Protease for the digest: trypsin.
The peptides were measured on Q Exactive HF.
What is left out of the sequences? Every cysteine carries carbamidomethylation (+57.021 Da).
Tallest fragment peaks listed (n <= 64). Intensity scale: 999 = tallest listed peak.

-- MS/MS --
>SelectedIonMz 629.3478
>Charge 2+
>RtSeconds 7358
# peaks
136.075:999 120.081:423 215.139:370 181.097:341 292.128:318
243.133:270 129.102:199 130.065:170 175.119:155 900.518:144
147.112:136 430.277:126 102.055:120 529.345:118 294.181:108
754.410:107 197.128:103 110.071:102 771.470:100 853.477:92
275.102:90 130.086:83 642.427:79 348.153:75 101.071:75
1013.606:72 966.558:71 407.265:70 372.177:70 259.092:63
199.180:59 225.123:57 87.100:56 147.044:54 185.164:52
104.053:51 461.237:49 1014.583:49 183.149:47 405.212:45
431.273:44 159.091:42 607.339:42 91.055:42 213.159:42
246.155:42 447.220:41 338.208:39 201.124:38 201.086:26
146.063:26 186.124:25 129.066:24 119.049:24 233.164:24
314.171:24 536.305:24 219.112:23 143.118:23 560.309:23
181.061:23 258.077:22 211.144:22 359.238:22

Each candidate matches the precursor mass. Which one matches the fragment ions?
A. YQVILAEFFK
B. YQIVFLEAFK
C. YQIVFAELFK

Option: C; peptide: YQIVFAELFK.

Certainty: very strong, 99%
Matched peaks: 136.075 -> imm(Y), 120.081 -> imm(F), 292.128 -> b2, 129.102 -> y1-H2O, 147.112 -> y1, 102.055 -> imm(E), 294.181 -> y2, 754.410 -> y6, 853.477 -> y7, 275.102 -> b2-NH3, 130.086 -> y1-NH3, 348.153 -> int(FAE), 101.071 -> imm(Q), 966.558 -> y8, 407.265 -> y3, 185.164 -> int(IV-CO), 461.237 -> int(FAEL), 405.212 -> b3, 607.339 -> y5, 213.159 -> int(IV), 447.220 -> int(VFAE), 201.086 -> int(AE), 314.171 -> int(AEL), 536.305 -> y4, 219.112 -> int(FA)
Another precursor seems to contribute: ELLEELVAIAR/2 at m/z 628.37, with 175.119 -> y1, 243.133 -> b2, 246.155 -> y2, 359.238 -> y3, 430.277 -> y4, 529.345 -> y5, 642.427 -> y6, 771.470 -> y7